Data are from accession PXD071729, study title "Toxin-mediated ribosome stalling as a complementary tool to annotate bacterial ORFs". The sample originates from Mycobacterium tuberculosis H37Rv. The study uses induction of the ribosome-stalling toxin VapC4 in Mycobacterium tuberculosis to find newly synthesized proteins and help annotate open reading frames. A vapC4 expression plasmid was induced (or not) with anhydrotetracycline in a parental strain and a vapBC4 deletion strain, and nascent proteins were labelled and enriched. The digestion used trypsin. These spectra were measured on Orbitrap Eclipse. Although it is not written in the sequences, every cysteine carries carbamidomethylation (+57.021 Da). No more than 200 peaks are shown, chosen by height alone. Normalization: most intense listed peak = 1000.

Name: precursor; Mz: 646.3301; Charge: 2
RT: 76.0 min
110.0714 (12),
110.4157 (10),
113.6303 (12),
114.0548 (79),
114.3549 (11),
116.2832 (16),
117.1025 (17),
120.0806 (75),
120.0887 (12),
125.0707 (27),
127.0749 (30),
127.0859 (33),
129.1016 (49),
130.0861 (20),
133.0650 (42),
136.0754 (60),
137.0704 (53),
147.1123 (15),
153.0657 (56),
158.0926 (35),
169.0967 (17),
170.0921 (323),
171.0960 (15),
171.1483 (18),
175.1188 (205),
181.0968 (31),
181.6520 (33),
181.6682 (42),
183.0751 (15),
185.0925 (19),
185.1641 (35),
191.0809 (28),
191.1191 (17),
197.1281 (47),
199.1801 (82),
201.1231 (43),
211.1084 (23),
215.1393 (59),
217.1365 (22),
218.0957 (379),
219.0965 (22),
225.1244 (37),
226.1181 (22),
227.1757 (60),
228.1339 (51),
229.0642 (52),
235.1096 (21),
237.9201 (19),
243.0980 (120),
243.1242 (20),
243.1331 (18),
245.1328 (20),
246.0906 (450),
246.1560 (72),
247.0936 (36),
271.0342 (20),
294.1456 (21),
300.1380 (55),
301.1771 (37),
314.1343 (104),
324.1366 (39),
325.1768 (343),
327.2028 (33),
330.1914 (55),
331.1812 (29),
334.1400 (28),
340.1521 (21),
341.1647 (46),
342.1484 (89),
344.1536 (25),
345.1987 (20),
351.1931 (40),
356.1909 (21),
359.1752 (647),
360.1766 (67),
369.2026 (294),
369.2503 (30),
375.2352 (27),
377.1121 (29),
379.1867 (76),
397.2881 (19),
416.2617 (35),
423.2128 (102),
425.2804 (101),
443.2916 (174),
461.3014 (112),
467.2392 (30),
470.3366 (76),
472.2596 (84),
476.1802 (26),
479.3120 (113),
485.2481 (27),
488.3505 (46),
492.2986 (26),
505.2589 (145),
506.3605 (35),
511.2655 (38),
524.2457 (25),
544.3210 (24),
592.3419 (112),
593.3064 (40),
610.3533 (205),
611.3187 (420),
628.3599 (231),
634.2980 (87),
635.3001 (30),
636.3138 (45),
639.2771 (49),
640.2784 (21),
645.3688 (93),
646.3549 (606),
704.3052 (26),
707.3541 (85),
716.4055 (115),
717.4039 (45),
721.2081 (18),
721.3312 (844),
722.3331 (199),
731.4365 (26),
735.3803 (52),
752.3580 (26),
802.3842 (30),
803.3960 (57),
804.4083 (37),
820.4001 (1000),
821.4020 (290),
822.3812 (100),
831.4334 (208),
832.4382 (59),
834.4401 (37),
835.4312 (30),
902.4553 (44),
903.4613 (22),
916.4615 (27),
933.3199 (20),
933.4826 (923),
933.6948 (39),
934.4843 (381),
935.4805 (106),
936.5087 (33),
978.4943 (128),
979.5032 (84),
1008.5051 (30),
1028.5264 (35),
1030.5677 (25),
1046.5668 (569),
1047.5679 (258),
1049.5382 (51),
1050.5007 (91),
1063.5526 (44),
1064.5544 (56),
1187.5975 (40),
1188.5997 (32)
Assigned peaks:
175.12	y1
246.16	y2
505.26	y4
634.30	y5
721.33	y6
820.40	y7
933.48	y8
1046.57	y9
246.09	b2
359.18	b3
472.26	b4
158.09	y1-NH3
704.31	y6-NH3
802.38	y7-H2O
916.46	y8-NH3
229.06	b2-NH3
341.16	b3-H2O
342.15	b3-NH3
218.10	a2
331.18	a3
199.18	LL-CO internal
217.14	ML-CO internal
227.18	LL internal
245.13	ML internal
377.11	SEC internal
476.18	VSEC internal
219.10	a2 isotope
247.09	b2 isotope
360.18	b3 isotope
635.30	y5 isotope
722.33	y6 isotope
821.40	y7 isotope
934.48	y8 isotope
935.48	y8 2nd isotope
1047.57	y9 isotope
Rank 1: NMLLVSECVAR (near certain, 99%)
Chemical formula: C53H94N16O17S2
Error: +2.5 ppm
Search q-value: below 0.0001
Organism: Mycobacterium tuberculosis
Observed mass: 1290.646 Da
Stretches of unproven order: N1-M2, C8-V9